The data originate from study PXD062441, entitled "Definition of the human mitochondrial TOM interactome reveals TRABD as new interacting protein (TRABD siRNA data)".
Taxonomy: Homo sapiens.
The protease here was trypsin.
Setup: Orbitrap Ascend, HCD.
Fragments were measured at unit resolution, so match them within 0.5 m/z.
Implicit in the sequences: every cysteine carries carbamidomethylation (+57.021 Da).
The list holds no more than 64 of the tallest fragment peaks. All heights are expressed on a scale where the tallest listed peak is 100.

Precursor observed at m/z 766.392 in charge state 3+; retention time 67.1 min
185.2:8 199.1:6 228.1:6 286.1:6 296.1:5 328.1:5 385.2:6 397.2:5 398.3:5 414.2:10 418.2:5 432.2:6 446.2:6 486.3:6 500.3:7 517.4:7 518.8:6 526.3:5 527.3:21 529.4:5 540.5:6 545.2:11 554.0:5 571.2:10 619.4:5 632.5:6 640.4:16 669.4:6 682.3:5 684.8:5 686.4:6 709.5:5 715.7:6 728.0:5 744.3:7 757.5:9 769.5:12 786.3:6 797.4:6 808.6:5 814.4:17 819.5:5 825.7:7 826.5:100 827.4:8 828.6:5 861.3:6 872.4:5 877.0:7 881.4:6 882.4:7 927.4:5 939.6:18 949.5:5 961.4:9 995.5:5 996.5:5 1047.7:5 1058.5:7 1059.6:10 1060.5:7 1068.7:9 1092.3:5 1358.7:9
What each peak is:
185.2  y1 +R[+10.0083]
286.1  y2 +T
414.2  y3 +Q
527.3  y4 +L
640.4  y5 +L
769.5  y6 +E
826.5  y7 +G
939.6  y8 +I
1068.7  y9 +E
545.2  b6
872.4  b9 +PTE
1358.7  b13
397.2  y3-NH3
808.6  y7-H2O
827.4  y7+i
Peptide matches:
- VGIGAFPTEQDNEIGELLQTR[+10.0083]	0.99
PTMs: a heavy SILAC label on R21 | Intensity explained: 44% | Bonds covered: 11 of 20 | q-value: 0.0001 | Protein match: Adenylosuccinate synthetase isozyme 2 (ADSS2, P30520) | Position in protein: 304-324 | Protein's organism: Homo sapiens | Stretches of unproven order: V1-F6, P7-E9, Q10-N12